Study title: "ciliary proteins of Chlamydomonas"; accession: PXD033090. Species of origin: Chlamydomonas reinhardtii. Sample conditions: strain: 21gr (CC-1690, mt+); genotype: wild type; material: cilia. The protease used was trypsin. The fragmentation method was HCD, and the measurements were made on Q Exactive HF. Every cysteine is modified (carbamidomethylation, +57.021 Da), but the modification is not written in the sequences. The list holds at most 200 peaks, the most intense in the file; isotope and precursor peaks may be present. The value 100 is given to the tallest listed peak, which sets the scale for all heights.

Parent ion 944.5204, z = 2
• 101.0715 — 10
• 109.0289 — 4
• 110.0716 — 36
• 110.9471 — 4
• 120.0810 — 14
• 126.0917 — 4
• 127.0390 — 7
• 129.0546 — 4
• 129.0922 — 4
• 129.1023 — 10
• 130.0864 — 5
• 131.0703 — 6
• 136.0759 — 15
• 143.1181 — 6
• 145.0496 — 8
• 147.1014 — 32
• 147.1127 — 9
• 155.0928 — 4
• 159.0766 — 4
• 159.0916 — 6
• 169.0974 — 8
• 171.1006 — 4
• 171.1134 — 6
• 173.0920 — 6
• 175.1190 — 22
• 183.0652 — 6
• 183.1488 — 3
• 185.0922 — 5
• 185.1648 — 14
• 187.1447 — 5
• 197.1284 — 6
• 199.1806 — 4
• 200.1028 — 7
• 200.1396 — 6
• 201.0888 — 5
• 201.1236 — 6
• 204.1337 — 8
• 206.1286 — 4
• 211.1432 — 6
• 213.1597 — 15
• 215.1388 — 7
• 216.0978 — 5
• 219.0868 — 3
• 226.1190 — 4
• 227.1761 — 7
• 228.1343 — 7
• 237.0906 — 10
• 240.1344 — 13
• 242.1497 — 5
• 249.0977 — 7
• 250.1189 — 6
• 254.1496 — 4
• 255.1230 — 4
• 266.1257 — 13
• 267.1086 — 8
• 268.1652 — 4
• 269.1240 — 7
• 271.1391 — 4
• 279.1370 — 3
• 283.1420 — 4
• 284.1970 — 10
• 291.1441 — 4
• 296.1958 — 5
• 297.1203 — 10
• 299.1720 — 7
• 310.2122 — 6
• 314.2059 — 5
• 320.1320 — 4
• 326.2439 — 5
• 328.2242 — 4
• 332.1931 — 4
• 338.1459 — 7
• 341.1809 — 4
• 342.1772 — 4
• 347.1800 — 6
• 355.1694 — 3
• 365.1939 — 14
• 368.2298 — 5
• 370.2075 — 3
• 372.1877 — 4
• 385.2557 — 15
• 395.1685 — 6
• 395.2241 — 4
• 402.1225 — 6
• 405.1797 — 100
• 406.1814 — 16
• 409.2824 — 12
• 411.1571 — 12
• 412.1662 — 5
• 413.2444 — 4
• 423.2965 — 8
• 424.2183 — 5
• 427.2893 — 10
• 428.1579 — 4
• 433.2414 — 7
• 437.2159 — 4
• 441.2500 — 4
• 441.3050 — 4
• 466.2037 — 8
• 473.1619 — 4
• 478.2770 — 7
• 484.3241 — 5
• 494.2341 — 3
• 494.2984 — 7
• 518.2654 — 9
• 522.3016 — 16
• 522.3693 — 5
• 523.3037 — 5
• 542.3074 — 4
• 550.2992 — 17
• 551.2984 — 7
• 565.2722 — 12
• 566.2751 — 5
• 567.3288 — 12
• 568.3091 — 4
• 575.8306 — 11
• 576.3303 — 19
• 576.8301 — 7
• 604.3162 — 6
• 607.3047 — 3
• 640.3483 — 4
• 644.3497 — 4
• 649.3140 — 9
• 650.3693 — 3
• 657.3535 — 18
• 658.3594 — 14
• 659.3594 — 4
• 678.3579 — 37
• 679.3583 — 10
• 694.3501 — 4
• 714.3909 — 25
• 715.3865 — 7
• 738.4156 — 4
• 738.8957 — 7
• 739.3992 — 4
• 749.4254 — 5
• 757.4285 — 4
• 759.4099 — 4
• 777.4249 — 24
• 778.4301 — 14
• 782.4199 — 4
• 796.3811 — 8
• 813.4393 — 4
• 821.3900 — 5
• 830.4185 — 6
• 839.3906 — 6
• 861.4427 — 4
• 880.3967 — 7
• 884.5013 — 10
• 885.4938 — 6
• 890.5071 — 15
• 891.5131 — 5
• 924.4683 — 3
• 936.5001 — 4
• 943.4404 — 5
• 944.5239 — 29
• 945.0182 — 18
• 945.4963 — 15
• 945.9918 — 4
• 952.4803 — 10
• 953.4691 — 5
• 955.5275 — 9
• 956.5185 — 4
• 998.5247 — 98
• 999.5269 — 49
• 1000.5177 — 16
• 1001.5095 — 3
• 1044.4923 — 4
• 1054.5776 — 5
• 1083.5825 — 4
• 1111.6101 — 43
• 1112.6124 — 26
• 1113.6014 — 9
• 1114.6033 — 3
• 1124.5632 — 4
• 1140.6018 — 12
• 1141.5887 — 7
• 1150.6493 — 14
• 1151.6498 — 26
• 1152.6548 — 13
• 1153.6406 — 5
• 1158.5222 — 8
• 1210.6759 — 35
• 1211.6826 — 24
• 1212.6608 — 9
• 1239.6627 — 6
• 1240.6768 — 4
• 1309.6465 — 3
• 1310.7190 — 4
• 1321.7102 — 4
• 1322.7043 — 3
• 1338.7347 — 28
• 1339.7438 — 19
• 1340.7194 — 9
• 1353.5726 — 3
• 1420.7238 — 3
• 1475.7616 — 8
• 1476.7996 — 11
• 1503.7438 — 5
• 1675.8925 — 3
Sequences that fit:
1. LVAEHQVLPAWCVPLR - 99%
PTMs: only the fixed ones
Formula: C87H138N24O21S
Monoisotopic mass: 1887.0189 Da
Precursor mass error: +3.9 ppm
Share of listed intensity explained: 36%
Bond coverage: 10 of 15
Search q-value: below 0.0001
Order not fixed by the main ion series: L1-V2, E4-H5, P9-W11, P14-L15
Annotation: 101.0715: immonium Q; 110.0716: immonium H; 159.0916: immonium W; 175.1190: y1; 185.1648: a2; 213.1597: b2; 284.1970: b3; 310.2122: int. VLP; 338.1459: int. AEH; 365.1939: int. HQV; 368.2298: y3-NH3; 385.2557: y3; 395.1685: int. EHQ; 437.2159: int. VAEH; 466.2037: int. AEHQ; 478.2770: int. HQVL; 484.3241: y4; 494.2341: int. EHQV; 522.3016: a5; 523.3037: a5 M+1; 550.2992: b5; 551.2984: b5 M+1; 644.3497: y5; 678.3579: b6; 679.3583: b6 M+1; 694.3501: b12-NH3++; 749.4254: a7; 759.4099: b7-H2O; 777.4249: b7; 778.4301: b7 M+1; 890.5071: b8; 891.5131: b8 M+1; 998.5247: y8; 999.5269: y8 M+1; 1111.6101: y9; 1112.6124: y9 M+1; 1210.6759: y10; 1211.6826: y10 M+1; 1321.7102: y11-NH3; 1322.7043: y11-NH3 M+1; 1338.7347: y11; 1339.7438: y11 M+1